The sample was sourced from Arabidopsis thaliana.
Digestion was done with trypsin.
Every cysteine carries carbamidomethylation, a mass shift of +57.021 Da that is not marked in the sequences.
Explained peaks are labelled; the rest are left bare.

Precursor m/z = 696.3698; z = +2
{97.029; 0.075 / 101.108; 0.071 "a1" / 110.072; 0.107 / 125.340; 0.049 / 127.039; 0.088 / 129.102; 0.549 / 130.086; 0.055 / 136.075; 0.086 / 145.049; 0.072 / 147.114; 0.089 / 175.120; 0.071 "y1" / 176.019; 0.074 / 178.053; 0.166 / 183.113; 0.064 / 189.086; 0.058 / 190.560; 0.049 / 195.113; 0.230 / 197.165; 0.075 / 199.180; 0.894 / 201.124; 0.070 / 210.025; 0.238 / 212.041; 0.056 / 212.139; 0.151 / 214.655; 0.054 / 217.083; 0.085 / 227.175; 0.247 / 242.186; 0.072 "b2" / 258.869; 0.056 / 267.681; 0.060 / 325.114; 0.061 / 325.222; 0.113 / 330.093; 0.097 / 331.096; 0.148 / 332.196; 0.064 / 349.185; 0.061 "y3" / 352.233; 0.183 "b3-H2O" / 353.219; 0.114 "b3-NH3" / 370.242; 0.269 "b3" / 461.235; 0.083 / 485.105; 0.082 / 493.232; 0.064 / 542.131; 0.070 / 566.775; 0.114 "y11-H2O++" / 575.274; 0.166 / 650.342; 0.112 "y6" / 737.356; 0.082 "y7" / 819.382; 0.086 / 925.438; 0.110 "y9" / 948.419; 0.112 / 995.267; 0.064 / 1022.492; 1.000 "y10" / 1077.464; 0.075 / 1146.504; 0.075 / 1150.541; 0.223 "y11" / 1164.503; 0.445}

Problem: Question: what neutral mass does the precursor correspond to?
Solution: (m/z − 1.00728) × 2 = 1390.725 Da.

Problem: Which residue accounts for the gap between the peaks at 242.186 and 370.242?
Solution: Observed difference: 128.056. Matching residue: glutamine (Q). Residue mass: 128.059.

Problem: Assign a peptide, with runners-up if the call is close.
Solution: KIQPTSSAMVSSR
Probability: 0.99